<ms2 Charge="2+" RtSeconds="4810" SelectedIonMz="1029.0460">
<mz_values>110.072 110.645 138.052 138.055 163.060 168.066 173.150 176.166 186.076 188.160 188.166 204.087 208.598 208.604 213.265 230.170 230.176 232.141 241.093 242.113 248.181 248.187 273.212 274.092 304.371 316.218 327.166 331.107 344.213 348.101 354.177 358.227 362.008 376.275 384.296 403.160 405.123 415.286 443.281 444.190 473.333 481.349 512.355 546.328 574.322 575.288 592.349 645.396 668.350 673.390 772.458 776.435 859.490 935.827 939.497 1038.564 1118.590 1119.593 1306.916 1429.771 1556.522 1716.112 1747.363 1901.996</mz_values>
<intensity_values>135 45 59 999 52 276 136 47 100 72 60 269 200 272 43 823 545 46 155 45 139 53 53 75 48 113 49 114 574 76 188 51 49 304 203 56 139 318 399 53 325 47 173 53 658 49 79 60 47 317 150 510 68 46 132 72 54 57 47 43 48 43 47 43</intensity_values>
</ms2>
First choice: (+229.16)-NVMVVSC(+57.02)VYPSSEK(+229.16) (0.99)
Modifications: a TMT 6/10/11-plex tag on the N-terminus, carbamidomethylation on C7 and a TMT 6/10/11-plex tag on K14
Calculated mass: 2056.0739 Da
Precursor error: +1.7 ppm
Intensity explained: 45%
Bonds covered: 11 of 13
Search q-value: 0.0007
Neutral mass: 2056.077 Da
Explained peaks: 230.170 [whole tag], 574.322 [b3], 344.213 [b1], 776.435 [y5], 443.281 [b2], 415.286 [a2], 673.390 [b4], 376.275 [y1], 772.458 [b5], 939.497 [y6], 316.218 [a1], 592.349 [y3], 1038.564 [y7], 859.490 [b6], 645.396 [a4], 1119.593 [b8 M+1], 1118.590 [b8], 546.328 [a3]

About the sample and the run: The biological source of the sample is Homo sapiens. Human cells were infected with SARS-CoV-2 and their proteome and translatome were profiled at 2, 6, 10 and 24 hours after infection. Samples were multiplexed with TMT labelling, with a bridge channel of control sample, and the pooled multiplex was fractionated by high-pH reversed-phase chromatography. Conditions of this sample: run type: fraction series; material: cells; fraction: 5. Peptides were generated by digestion with trypsin. These are HCD spectra acquired on Q Exactive HF.